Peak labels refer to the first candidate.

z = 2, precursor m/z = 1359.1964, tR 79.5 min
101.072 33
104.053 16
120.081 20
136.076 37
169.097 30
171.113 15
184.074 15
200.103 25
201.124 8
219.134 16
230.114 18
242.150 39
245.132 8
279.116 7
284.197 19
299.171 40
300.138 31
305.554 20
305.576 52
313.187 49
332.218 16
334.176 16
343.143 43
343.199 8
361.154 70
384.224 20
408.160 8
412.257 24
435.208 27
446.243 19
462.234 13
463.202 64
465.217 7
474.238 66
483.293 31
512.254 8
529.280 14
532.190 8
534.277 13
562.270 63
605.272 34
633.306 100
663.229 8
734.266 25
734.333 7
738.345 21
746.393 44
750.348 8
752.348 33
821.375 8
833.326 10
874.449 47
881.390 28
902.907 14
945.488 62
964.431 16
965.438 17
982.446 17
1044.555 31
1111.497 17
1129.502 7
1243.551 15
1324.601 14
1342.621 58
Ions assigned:
219.134	y_2+
332.218	y_3+
361.154	b_3+
474.238	b_4+
752.348	b_6+
881.390	b_7+
982.446	b_8+
1129.502	b_9+
1243.551	b_10+
1342.621	b_11+
201.124	y_2-H2O+
343.143	b_3-H2O+
734.333	b_6-H2O+
964.431	b_8-H2O+
1111.497	b_9-H2O+
1324.601	b_11-H2O+
446.243	a_4+
284.197	internal VAI
299.171	internal QAV
300.138	internal PAM
313.187	internal AIQ
334.176	internal YVA
343.199	internal TQI
384.224	internal AIQA
408.160	internal MFE
412.257	internal VAIQ
462.234	internal TFNV
463.202	internal PAMY
465.217	internal AMYV
562.270	internal PAMYV
633.306	internal PAMYVA
101.072	imm. Q
104.053	imm. M
120.081	imm. F
136.076	imm. Y
965.438	b_8-H2O+ isotope
Potential peptides:
1) MTQIMFETFNVPAMYVAIQAVLSL (prob. 0.90)
Mods: none
Molecular formula: C125H197N27O34S3
Calculated mass: 2716.3678 Da
Bonds covered: 10 of 23
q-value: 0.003
Precursor neutral mass: 2716.378 Da
Peptide ends: one end was not made by the enzyme
Order not fixed by the main ion series: M1-Q3, M5-F6, P12-V21, S23-L24

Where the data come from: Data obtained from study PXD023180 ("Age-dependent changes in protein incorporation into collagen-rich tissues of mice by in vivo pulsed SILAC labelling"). Derived from Mus musculus. The sample: treatment: pulsed SILAC heavy lysine diet. Digestion of the proteins employed trypsin. Peptide fragmentation: HCD.